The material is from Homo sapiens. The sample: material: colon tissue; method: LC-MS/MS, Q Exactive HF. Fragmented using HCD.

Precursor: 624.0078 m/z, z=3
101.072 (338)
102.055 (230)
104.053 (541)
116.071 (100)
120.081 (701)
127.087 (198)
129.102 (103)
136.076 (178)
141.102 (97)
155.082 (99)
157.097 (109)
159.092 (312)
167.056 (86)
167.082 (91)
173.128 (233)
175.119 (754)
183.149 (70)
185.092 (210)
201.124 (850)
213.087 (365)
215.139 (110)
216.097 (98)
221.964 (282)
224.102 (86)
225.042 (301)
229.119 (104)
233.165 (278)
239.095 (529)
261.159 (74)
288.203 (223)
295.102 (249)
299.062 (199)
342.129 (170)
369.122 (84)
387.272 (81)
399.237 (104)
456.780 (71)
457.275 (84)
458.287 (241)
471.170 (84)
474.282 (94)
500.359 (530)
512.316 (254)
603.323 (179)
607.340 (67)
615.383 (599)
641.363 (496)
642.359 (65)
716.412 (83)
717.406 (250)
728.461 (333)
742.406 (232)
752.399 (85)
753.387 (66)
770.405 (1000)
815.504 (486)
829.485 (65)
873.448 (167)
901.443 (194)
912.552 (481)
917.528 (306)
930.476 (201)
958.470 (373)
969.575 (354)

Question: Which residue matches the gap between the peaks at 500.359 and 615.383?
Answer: The gap amounts to 115.024; the matching residue is aspartate (D) at residue mass 115.027.

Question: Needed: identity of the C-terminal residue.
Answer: R (arginine).

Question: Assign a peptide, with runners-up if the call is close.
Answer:
1. RIELEEMGPSLDLVLR, probability 0.99

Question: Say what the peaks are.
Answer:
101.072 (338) [n/a]
102.055 (230) [E immonium]
104.053 (541) [M immonium]
116.071 (100) [n/a]
120.081 (701) [n/a]
127.087 (198) [b2-NH3(2+)]
129.102 (103) [n/a]
136.076 (178) [n/a]
141.102 (97) [n/a]
155.082 (99) [int(GP)]
157.097 (109) [int(PS-CO)]
159.092 (312) [n/a]
167.056 (86) [n/a]
167.082 (91) [int(PS-H2O)]
173.128 (233) [int(SL-CO)]
175.119 (754) [y1]
183.149 (70) [n/a]
185.092 (210) [int(PS)]
201.124 (850) [int(SL)]
213.087 (365) [n/a]
215.139 (110) [n/a]
216.097 (98) [n/a]
221.964 (282) [n/a]
224.102 (86) [n/a]
225.042 (301) [n/a]
229.119 (104) [int(LD)]
233.165 (278) [n/a]
239.095 (529) [n/a]
261.159 (74) [n/a]
288.203 (223) [y2]
295.102 (249) [n/a]
299.062 (199) [n/a]
342.129 (170) [n/a]
369.122 (84) [n/a]
387.272 (81) [y3]
399.237 (104) [b3]
456.780 (71) [y8(2+)]
457.275 (84) [n/a]
458.287 (241) [n/a]
471.170 (84) [n/a]
474.282 (94) [n/a]
500.359 (530) [y4]
512.316 (254) [b4]
603.323 (179) [n/a]
607.340 (67) [n/a]
615.383 (599) [y5]
641.363 (496) [b5]
642.359 (65) [n/a]
716.412 (83) [n/a]
717.406 (250) [n/a]
728.461 (333) [y6]
742.406 (232) [a6]
752.399 (85) [b6-H2O]
753.387 (66) [b6-NH3]
770.405 (1000) [b6]
815.504 (486) [y7]
829.485 (65) [n/a]
873.448 (167) [a7]
901.443 (194) [b7]
912.552 (481) [y8]
917.528 (306) [n/a]
930.476 (201) [a8]
958.470 (373) [b8]
969.575 (354) [y9]

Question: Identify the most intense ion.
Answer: The m/z 770.405 peak is b6, meaning the first 6 residues (RIELEE), charge 1+.

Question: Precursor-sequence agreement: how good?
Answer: Theoretical m/z 624.0083; mass error -0.8 ppm.